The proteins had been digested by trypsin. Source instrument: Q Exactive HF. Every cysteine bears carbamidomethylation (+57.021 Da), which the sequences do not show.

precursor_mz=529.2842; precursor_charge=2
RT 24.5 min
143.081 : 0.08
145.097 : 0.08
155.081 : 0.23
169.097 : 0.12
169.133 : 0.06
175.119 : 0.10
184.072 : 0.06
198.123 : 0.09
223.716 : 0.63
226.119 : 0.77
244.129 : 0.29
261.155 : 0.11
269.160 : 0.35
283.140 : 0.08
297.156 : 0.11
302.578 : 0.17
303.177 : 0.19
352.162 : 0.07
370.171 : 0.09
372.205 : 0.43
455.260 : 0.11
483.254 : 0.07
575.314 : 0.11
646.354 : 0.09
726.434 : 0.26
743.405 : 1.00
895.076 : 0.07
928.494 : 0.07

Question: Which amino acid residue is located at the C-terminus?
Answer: Lysine (K)

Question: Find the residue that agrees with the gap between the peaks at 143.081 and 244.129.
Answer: A residue mass of 101.048, that of threonine (T), matches the observed gap of 101.048.

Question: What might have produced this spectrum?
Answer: AATAPANSLNK (firm, 99%)

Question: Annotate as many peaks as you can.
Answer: 261.155 y2; 575.314 y5; 646.354 y6; 743.405 y7; 372.205 y7²⁺; 143.081 b2; 244.129 b3; 483.254 b6; 226.119 b3-H2O; 297.156 b4-H2O; 455.260 a6; 169.097 AP internal; 283.140 PAN internal; 370.171 PANS internal

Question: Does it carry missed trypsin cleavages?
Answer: It has none.

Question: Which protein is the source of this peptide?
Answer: Vesicle-associated membrane protein 726 family (KK1_037595, A0A151REI9), residues 98 to 108.